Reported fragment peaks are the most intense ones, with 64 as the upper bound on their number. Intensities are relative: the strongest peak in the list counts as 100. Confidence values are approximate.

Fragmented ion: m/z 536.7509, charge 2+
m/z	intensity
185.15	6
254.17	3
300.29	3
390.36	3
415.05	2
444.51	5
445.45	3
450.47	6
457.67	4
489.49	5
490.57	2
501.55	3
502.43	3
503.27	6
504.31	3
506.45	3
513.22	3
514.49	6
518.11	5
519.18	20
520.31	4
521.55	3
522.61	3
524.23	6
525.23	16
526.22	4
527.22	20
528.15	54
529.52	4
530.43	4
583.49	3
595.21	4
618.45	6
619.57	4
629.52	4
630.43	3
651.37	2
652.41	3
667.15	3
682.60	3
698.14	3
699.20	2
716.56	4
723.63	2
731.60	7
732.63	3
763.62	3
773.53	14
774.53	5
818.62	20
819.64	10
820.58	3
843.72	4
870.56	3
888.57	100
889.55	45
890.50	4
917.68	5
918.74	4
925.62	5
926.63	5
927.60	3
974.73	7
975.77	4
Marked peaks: y4 at 514.49 | y5 +D at 629.52 | y6 +S at 716.56 | y7 +G at 773.53 | y8 +D at 888.57 | b3 +AID at 300.29 | b5 +GS at 444.51 | b8 +DGF at 763.62 | b9 +Y at 926.63 | y8-H2O at 870.56 | prec-H2O++ at 528.15 | y7 isotope at 774.53 | y8 isotope at 889.55 | b9 isotope at 927.60
Candidates:
#1 AIDGSDGFYK (confidence 99%)
Monoisotopic mass: 1071.4873 Da
Mass error: -0.0 ppm
Matched intensity: 50%
Bonds covered: 7 of 9
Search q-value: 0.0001
Precursor neutral mass: 1071.487 Da
Order not fixed by the main ion series: A1-I2, G7-F8

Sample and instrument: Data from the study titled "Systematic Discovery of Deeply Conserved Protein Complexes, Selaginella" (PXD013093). The sample was taken from Selaginella moellendorffii. Recorded for this sample: run type: fraction series; material: green tissue; extract: native protein extract, size exclusion chromatography; fraction: SEC fraction 26. The protein sample was treated with trypsin for digestion. Instrument used: Orbitrap Fusion Lumos. Fragments were measured at unit resolution, so match them within 0.5 m/z.